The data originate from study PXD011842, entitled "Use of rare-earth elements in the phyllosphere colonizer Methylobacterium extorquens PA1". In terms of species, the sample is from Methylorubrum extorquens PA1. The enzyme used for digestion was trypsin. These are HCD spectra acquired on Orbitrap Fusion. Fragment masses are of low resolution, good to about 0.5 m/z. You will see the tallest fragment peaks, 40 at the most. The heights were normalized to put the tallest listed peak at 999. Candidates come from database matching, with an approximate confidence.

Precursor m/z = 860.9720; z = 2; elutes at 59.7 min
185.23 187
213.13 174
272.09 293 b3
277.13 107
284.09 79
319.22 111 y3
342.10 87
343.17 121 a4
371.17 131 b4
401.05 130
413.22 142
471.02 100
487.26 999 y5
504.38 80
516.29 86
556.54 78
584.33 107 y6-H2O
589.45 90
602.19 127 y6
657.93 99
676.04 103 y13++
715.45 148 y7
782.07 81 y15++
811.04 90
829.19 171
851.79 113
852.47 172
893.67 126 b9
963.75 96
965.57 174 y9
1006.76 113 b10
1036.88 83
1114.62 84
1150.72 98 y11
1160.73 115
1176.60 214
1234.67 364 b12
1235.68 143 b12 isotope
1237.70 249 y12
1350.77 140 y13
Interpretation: SALVLSNAHLLDPASGR (0.99)
Molecular formula: C74H125N23O24; Bond coverage: 11 of 16; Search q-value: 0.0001; Neutral mass: 1719.929 Da